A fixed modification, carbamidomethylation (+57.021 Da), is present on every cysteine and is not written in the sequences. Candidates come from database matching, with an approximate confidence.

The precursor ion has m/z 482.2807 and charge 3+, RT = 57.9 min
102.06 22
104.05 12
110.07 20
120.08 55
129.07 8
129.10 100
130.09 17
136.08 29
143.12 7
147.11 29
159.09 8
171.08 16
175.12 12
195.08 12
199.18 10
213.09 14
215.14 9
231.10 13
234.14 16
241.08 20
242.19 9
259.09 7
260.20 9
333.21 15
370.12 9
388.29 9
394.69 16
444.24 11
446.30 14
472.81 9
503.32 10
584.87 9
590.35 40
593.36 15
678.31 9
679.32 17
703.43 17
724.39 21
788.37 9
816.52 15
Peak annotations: y1 +K 147.11 | y2 +L 260.20 | y3 +K 388.29 | y4 +D 503.32 | y5 +S 590.35 | y6 +L 703.43 | y7 +L 816.52 | y8++ +K 472.81 | b2 +EE 259.09 | y1-H2O 129.10 | y1-NH3 130.09 | y2-H2O 242.19 | y10-H2O++ 584.87 | b2-H2O 241.08 | b3-H2O 370.12 | b6-H2O 724.39 | a1 102.06 | a2 231.10 | internal LSDK 444.24
ID: EEEIKLLSDKLK (near certain, 99%)
Formula: C64H113N15O22; Monoisotopic mass: 1443.8185 Da; Backbone bonds with an ion: 9 of 11; Organism: Homo sapiens; Residues whose order the peaks leave open: E3-I4

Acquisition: The biological source of the sample is Homo sapiens. Experimental condition: material: lung tissue; clinical group: adjacent non-malignant lung tissue; method: nanoLC-MS/MS, Q Exactive Plus, data-dependent, label-free. Spectra were acquired by HCD fragmentation.